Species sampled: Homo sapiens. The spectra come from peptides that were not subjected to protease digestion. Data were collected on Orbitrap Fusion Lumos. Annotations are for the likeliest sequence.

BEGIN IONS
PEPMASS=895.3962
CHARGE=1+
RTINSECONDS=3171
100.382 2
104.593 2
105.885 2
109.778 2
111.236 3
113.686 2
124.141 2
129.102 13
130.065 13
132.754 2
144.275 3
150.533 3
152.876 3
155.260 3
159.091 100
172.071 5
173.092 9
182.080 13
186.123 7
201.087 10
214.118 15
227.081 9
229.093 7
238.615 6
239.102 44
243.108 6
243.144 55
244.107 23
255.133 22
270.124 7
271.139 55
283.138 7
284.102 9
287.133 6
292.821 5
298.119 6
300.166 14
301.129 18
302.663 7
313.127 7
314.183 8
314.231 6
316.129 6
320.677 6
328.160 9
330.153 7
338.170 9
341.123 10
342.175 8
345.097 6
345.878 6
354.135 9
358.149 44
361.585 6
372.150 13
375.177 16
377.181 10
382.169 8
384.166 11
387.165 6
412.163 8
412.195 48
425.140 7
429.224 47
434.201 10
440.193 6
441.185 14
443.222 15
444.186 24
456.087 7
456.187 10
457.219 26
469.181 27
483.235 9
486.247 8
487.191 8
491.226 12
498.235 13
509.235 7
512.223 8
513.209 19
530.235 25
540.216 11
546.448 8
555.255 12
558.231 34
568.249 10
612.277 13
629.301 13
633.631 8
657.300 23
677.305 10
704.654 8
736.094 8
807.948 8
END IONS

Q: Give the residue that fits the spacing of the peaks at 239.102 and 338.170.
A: Observed difference: 99.068. Matching residue: valine (V). Residue mass: 99.068.

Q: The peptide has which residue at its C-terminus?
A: It is tyrosine (Y).

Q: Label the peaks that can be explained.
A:
182.08  y1 +Y
239.10  y2 +G
338.17  y3 +V
509.24  y6 +GGG
201.09  b2 +AE
387.17  b3 +W
444.19  b4 +G
558.23  b6 +GG
657.30  b7 +V
377.18  y4-H2O
540.22  b6-H2O
173.09  a2
530.24  a6
629.30  a7
172.07  GGG internal
214.12  GGV internal
271.14  GGGV internal
301.13  WGG internal
358.15  WGGG internal
159.09  Imm-W

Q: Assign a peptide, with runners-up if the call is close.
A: AEWGGGVGY 99%